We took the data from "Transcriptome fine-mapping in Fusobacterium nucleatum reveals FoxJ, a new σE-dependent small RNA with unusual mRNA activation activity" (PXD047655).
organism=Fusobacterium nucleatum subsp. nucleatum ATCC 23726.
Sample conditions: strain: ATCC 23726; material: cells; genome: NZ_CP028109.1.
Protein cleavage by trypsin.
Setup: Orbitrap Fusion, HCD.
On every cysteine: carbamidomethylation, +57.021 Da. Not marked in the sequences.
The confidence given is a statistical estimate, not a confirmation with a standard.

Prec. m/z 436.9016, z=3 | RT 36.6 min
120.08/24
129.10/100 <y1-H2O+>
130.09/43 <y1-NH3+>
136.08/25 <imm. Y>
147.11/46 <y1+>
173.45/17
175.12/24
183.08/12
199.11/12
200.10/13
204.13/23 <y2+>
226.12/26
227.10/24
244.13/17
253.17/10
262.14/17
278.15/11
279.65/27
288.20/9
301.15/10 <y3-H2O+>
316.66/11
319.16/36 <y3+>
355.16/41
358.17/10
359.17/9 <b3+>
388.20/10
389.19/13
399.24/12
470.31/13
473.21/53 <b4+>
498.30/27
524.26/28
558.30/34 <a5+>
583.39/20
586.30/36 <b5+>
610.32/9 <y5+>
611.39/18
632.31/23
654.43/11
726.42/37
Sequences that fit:
1. SDRNLIYKN[Deamidated]GK, probability 99%
Calculated monoisotopic mass: 1307.6834 Da; Matched intensity: 45%; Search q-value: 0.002; Protein match: phosphoribosylglycinamide formyltransferase 1 (purN, D5RFG8); Location: 185-195; Organism: Fusobacterium nucleatum; Neutral mass: 1307.683 Da; Order not shown by the fragments: S1-R3, Y7-K8